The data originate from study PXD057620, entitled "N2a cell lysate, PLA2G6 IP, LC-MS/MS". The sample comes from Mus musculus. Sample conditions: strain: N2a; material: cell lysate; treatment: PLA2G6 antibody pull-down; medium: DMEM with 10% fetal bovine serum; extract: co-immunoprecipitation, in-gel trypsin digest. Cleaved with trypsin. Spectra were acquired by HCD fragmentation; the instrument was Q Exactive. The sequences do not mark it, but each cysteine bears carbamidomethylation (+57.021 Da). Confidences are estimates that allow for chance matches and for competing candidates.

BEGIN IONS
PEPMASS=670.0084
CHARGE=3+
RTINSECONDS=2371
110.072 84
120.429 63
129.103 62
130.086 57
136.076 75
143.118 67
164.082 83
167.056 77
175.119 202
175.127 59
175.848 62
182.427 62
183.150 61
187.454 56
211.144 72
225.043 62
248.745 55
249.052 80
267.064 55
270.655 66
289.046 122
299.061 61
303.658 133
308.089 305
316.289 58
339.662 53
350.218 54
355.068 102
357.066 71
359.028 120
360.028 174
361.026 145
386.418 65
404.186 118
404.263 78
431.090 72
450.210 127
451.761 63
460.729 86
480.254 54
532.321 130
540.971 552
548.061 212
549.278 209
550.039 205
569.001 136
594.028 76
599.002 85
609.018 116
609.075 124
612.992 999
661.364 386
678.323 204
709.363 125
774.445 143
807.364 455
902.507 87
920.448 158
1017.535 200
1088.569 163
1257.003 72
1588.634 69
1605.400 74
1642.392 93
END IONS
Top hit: (+26.02)-HSQAVEELADQLEQTKR (0.80) / something else (0.20)
Assigned peaks: 175.119 y1 +R, 404.263 y3 +TK, 532.321 y4 +Q, 661.364 y5 +E, 774.445 y6 +L, 902.507 y7 +Q, 451.761 y7²⁺, 1017.535 y8 +D, 1088.569 y9 +A, 164.082 b1 +(+26.02)-H, 450.210 b4 +SQA, 549.278 b5 +V, 678.323 b6 +E, 339.662 b6²⁺, 807.364 b7 +E, 404.186 b7²⁺, 920.448 b8 +L, 460.729 b8²⁺, 110.072 immonium H